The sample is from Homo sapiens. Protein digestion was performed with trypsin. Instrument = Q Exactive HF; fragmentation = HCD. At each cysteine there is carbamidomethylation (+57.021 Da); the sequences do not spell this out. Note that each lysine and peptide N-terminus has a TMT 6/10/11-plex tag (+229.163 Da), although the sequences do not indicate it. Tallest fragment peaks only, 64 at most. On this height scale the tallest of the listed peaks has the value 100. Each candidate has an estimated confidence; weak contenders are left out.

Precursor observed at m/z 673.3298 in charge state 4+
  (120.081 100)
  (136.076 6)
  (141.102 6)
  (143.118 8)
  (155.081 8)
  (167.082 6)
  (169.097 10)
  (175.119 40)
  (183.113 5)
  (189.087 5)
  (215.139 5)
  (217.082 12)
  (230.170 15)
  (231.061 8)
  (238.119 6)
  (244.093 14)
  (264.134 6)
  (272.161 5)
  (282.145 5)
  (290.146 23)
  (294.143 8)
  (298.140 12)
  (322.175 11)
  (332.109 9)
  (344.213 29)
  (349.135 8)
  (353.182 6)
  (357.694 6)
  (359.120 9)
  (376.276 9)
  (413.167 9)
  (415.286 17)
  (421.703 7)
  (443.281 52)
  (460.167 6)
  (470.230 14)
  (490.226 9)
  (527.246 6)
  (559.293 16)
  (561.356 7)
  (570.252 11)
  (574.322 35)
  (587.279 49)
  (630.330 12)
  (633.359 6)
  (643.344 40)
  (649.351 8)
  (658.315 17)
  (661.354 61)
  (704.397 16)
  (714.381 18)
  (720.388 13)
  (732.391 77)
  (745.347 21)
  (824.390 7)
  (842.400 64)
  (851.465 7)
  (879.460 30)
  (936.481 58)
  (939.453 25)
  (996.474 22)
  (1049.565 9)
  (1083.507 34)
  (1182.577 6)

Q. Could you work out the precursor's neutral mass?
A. 2689.290 Da, from (m/z − 1.00728) × 4.

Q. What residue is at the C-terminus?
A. Arginine, symbol R.

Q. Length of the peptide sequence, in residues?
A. A total of 24 residues.

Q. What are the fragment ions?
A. {"175.12": "y1 +R", "290.15": "y2 +D", "490.23": "y4 +AE", "587.28": "y5 +P", "294.14": "y5++", "658.32": "y6 +A", "745.35": "y7 +S", "842.40": "y8 +P", "421.70": "y8++", "939.45": "y9 +P", "470.23": "y9++", "996.47": "y10 +G", "1083.51": "y11 +S", "1182.58": "y12 +V", "344.21": "b1 +N", "443.28": "b2 +V", "574.32": "b3 +M", "661.35": "b4 +S", "732.39": "b5 +A", "879.46": "b6 +F", "936.48": "b7 +G", "1049.57": "b8 +L", "570.25": "y5-NH3", "824.39": "y8-H2O", "643.34": "b4-H2O", "714.38": "b5-H2O", "415.29": "a2", "633.36": "a4", "704.40": "a5", "851.47": "a6", "141.10": "int AP-CO", "155.08": "int GP", "169.10": "int AP", "189.09": "int TD-CO", "215.14": "int LT", "217.08": "int TD", "231.06": "int DD", "244.09": "int DQ", "264.13": "int PPS-H2O", "272.16": "int GLT", "282.15": "int PPS", "298.14": "int PAE", "332.11": "int TDD", "353.18": "int PPSA", "359.12": "int DDQ", "413.17": "int PAED", "460.17": "int TDDQ", "120.08": "immonium F", "230.17": "cleaved tag"}

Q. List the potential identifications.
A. NVMSAFGLTDDQVSGPPSAPAEDR
Probability correct: 99%

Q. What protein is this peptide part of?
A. Protein TFG (TFG, Q92734), residues 180 to 203.

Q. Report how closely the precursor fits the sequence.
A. A theoretical m/z of 673.3287 puts the error at +1.7 ppm.

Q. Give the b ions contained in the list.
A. b1, b2, b3, b4, b5, b6, b7 and b8.